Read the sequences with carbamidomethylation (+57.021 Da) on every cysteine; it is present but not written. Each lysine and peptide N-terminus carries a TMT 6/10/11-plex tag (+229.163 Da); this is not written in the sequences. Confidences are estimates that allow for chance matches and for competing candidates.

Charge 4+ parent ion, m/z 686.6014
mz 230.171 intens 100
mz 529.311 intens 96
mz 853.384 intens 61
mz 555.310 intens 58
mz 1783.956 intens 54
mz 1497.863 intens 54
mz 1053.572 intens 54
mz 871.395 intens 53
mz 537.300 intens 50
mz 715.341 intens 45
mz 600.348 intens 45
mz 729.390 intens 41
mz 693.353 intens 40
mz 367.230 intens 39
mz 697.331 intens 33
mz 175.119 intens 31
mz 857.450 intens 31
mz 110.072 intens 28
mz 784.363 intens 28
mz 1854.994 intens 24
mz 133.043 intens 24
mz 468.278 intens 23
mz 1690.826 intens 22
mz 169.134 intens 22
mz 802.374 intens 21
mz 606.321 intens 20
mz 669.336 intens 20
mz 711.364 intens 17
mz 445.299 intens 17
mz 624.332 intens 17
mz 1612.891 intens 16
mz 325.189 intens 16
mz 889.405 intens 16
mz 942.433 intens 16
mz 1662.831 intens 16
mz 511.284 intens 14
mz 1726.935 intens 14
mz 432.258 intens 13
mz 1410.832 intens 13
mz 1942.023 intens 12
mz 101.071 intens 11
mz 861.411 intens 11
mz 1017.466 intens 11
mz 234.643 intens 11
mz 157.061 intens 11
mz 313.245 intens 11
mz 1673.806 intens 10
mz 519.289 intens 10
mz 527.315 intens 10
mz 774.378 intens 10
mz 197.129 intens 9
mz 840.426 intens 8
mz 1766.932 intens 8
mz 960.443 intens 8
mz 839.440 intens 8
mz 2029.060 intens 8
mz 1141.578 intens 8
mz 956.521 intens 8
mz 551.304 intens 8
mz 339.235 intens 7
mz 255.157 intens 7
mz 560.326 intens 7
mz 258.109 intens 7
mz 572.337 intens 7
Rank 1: HTSCSSAGNDSKPVQEAPSVAR (prob. 99%)
PTMs: only the fixed ones
Mass error: +0.1 ppm
Bonds covered: 19 of 21
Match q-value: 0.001
Source protein: Stromal interaction molecule 2 (STIM2, Q9P246)
Protein's organism: Homo sapiens
Order not shown by the fragments: S19-A21
Ions assigned: y1 at 175.12 | y4 at 432.26 | y5 at 529.31 | y6 at 600.35 | y7 at 729.39 | y8 at 857.45 | y9 at 956.52 | y10 at 1053.57 | y11 at 1410.83 | y12 at 1497.86 | y13 at 1612.89 | y14 at 1726.94 | y15 at 1783.96 | y16 at 1854.99 | y17 at 1942.02 | y18 at 2029.06 | b1 at 367.23 | b2 at 468.28 | b2^2 at 234.64 | b3 at 555.31 | b4 at 715.34 | b5 at 802.37 | b6 at 889.41 | b7 at 960.44 | b8 at 1017.47 | b12 at 1690.83 | y8-18 at 839.44 | y8-17 at 840.43 | y15-17 at 1766.93 | b3-18 at 537.30 | b4-18 at 697.33 | b5-18 at 784.36 | b6-18 at 871.40 | b7-18 at 942.43 | b12-17 at 1673.81 | a1 at 339.24 | a3 at 527.32 | a5 at 774.38 | a6 at 861.41 | a12 at 1662.83 | int PV-28 at 169.13 | int PV at 197.13 | int QE at 258.11 | int PVQ at 325.19 | int SK at 445.30 | int DSK at 560.33 | immonium Q at 101.07 | immonium H at 110.07 | immonium C(cam) at 133.04 | cleaved tag at 230.17

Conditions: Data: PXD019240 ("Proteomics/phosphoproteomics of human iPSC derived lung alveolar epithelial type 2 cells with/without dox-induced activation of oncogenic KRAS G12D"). This sample is of Homo sapiens origin. Sample details: strain: iPSC line with NKX2-1 GFP and SFTPC tdTomato reporters; material: iPSC-derived alveolar epithelial type 2 cells; genotype: doxycycline-inducible KRAS G12D in AAVS1; extract: whole proteome; tmt mix: doxycycline vs vehicle. Digestion protease: trypsin. The mass spectrometer used for acquisition was Q Exactive HF-X. Peaks come from MaxQuant's processed lists, in which most multiply charged fragments are given as 1+.